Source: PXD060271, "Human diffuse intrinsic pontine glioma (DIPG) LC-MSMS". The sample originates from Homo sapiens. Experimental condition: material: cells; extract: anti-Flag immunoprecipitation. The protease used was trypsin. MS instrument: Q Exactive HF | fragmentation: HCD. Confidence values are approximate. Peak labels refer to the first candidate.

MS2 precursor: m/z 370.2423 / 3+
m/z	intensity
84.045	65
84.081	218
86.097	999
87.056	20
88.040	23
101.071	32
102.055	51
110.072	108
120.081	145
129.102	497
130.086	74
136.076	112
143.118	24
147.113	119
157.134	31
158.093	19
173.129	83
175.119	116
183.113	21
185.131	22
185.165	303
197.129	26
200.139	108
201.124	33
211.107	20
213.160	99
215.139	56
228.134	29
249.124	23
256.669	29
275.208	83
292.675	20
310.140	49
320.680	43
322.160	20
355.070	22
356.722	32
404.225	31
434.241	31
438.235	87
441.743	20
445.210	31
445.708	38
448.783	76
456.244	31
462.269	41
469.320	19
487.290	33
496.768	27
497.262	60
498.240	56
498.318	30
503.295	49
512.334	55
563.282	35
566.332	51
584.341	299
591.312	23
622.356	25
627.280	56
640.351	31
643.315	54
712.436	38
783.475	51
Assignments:
immonium K-NH3 84.081
immonium L/I 86.097
immonium D 88.040
y1-H2O 129.102
y1-NH3 130.086
y1 147.113
internal LA-CO 157.134
internal LA 185.131
a2 185.165
internal AK 200.139
b2 213.160
y2 275.208
y5²⁺ 292.675
internal PPD 310.140
y6²⁺ 356.722
internal KPPD 438.235
y8²⁺ 448.783
y4 487.290
y9²⁺ 498.318
y5-H2O 566.332
y5 584.341
y6 712.436
y7 783.475
Putative peptide: IVLAKPPDKK
Est. probability: 99%
Could also be: none found
Molecular formula: C52H93N13O13 | Monoisotopic mass: 1107.7016 Da | Mass error: +3.1 ppm | Backbone bonds with an ion: 8 of 9 | Protein: Heterogeneous nuclear ribonucleoprotein R (HNRNPR, O43390) | Protein positions: 406-415 | Neutral mass: 1107.705 Da | Order not fixed by the main ion series: P7-D8